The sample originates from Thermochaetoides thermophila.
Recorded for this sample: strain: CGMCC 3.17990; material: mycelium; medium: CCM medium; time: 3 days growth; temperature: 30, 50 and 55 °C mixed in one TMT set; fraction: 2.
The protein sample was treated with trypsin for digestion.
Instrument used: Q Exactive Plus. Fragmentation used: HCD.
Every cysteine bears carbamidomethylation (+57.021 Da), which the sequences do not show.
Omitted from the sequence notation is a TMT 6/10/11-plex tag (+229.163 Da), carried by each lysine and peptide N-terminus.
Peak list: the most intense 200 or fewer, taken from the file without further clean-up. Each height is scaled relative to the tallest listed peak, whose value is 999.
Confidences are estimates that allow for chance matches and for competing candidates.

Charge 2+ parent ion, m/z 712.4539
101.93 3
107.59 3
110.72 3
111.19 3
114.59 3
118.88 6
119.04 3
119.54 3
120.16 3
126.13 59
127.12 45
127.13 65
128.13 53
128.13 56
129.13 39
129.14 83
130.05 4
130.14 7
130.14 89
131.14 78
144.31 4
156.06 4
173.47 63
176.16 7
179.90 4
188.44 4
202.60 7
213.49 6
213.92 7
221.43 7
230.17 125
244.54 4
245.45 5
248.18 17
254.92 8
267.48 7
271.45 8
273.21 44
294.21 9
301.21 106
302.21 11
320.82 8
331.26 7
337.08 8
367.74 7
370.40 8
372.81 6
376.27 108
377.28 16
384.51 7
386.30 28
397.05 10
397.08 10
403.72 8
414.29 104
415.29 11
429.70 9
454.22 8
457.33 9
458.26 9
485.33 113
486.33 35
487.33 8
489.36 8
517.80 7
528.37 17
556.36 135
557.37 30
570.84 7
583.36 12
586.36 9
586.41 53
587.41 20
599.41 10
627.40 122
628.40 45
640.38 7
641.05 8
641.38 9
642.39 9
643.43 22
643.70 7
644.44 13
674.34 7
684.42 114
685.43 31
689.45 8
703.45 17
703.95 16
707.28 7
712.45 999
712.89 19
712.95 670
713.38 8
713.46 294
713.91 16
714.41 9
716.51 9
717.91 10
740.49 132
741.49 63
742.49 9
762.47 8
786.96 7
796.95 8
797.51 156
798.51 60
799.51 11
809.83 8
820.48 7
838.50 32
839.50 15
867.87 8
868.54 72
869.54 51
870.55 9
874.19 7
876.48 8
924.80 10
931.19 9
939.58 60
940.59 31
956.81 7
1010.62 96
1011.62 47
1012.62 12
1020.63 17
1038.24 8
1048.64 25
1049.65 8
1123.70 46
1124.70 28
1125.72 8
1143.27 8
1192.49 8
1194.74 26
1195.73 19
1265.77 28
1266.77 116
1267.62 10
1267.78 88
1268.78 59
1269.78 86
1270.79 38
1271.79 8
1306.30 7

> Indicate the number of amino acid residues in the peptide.
11 residues long.

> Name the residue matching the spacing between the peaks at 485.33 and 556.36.
Gap: 71.03 | Match: alanine (A) | Residue mass: 71.04

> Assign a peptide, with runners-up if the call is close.
AIAAAGPGPIK
Certainty: 99%

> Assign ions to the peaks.
126.13 tag reporter, 127.12 tag reporter, 127.13 tag reporter, 128.13 tag reporter, 128.13 tag reporter, 129.13 tag reporter, 129.14 tag reporter, 130.14 tag reporter, 130.14 tag reporter, 131.14 tag reporter, 230.17 cleaved tag, 273.21 a1, 301.21 b1, 302.21 b1+i, 376.27 y1, 377.28 y1+i, 386.30 a2, 414.29 b2, 415.29 b2+i, 457.33 a3, 485.33 b3, 486.33 b3+i, 487.33 b3+2i, 489.36 y2, 528.37 a4, 556.36 b4, 557.37 b4+i, 586.41 y3, 587.41 y3+i, 599.41 a5, 627.40 b5, 628.40 b5+i, 643.43 y4, 644.44 y4+i, 684.42 b6, 685.43 b6+i, 703.45 prec-H2O^2, 703.95 prec-H2O^2+i, 712.45 prec^2, 712.95 prec^2+i, 713.46 prec^2+2i, 740.49 y5, 741.49 y5+i, 742.49 y5+2i, 797.51 y6, 798.51 y6+i, 799.51 y6+2i, 820.48 b8-H2O, 838.50 b8, 839.50 b8+i, 868.54 y7, 869.54 y7+i, 870.55 y7+2i, 939.58 y8, 940.59 y8+i, 1010.62 y9, 1011.62 y9+i, 1012.62 y9+2i, 1020.63 a10, 1048.64 b10, 1049.65 b10+i, 1123.70 y10, 1124.70 y10+i, 1125.72 y10+2i

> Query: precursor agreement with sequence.
Compared with the calculated m/z (712.4555), the error amounts to -2.2 ppm.

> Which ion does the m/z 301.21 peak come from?
m/z 301.21 is assigned as b1, that is, the first residue (A), charge 1+.

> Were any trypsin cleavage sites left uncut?
No missed cleavages.

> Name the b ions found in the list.
b1, b2, b3, b4, b5, b6, b8 and b10.